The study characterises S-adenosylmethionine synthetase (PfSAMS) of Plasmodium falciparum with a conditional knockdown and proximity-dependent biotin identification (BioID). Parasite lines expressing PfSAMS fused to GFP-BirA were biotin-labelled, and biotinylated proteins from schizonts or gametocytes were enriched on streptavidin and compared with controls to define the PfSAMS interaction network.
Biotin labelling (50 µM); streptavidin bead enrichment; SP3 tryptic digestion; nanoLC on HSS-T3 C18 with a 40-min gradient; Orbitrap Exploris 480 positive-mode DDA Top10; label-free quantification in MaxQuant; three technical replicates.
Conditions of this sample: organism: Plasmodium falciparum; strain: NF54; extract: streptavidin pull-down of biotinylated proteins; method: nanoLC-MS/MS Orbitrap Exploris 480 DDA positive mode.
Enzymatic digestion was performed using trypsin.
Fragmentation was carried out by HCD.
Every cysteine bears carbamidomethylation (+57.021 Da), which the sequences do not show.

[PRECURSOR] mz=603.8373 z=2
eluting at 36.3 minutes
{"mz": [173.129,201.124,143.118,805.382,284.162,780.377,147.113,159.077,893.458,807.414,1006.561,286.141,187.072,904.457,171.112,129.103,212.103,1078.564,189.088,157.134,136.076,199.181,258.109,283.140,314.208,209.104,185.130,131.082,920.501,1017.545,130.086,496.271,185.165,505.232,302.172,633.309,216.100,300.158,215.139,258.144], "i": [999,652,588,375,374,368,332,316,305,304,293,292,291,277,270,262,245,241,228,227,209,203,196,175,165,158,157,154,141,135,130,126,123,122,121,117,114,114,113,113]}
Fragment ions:
147.113	y1
633.309	y5
780.377	y6
893.458	y7
201.124	b2
314.208	b3
129.103	y1-H2O
130.086	y1-NH3
258.144	y2-H2O
173.129	a2
505.232	int(LFDE)
Proposed peptide: SIILFDEIEK (confidence 99%)
Elemental formula: C56H91N11O18
Calculated mass: 1205.6544 Da
Precursor error: +4.7 ppm
Cleavage: one end was not made by the enzyme
Residues the ladder does not order: S1-I2, D6-E9